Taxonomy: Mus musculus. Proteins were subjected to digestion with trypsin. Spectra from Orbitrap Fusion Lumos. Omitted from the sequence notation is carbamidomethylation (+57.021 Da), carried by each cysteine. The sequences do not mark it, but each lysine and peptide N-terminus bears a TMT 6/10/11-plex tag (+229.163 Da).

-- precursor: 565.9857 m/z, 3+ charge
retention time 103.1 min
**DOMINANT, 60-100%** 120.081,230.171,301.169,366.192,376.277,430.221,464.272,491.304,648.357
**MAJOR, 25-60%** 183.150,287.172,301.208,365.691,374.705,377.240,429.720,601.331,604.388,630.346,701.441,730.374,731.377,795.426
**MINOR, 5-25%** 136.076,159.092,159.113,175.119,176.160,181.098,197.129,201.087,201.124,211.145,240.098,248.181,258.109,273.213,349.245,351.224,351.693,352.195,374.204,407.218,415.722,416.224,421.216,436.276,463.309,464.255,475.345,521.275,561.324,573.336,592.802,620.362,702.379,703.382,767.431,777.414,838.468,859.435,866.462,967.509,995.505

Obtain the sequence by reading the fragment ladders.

Precursor (3+) at m/z 565.9857: neutral mass 1694.935 Da.

We read the y series from the C-terminus, starting from water plus a proton (19.018):
y1 376.277: +357.259 = K(+229.16)
y2 491.304: +115.027 = D
y3 604.388: +113.084 = L/I
y4 701.441: +97.053 = P
Last y ion to whole peptide (MH+): 994.50 = a gap (residues unknown)

Starting from a proton (1.007), the b series reads from the N-terminus:
b1 377.240: +376.233 = F with the terminal +229.16
b3 561.324: +184.084 = a gap consistent with P + S
b4 648.357: +87.033 = S
b5 795.426: +147.069 = F
b6 866.462: +71.036 = A
b7 995.505: +129.043 = E

That gives F(184.084 Da)SFAEPLDK; these steps do not settle the rest. Any L could be I.

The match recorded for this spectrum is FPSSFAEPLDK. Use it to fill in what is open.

184.084: PS, 184.085 by calculation
Peptide mass: 1694.929 Da (calculated).

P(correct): 99%
Ion assignments: 120.081 (imm(F)); 230.171 (whole tag); 349.245 (a1); 351.224 (y4++); 376.277 (y1); 377.240 (b1); 491.304 (y2); 561.324 (b3); 604.388 (y3); 620.362 (a4); 630.346 (b4-H2O); 648.357 (b4); 701.441 (y4); 767.431 (a5); 777.414 (b5-H2O); 795.426 (b5); 838.468 (a6); 866.462 (b6); 967.509 (a7); 995.505 (b7)